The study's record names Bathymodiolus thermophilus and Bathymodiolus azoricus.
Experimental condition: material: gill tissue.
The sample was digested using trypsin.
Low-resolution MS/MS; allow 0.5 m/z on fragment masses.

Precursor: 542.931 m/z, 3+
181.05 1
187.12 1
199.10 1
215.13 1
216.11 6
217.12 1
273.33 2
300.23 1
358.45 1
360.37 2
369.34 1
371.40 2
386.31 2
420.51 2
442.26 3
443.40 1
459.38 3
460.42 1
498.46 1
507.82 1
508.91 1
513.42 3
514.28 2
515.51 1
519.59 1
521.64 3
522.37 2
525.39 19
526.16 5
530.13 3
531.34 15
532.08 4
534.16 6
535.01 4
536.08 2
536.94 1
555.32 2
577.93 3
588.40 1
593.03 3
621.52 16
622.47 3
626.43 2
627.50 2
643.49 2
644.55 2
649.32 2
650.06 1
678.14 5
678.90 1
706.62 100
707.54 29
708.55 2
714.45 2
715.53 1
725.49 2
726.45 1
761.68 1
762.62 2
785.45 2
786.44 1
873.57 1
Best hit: SQGLSEWGGHWLNR
ID confidence: 99%
Other possibilities: none
Modified residues: none
Calculated monoisotopic mass: 1625.7699 Da
Share of listed intensity explained: 45%
Cleavages seen: 5 of 13
Precursor neutral mass: 1625.771 Da
Peaks accounted for:
b(2) 216.11
y(8)++ 513.42
y(9)++ 577.93
y(10)++ 621.52
y(11)++ 678.14
y(12)++ 706.62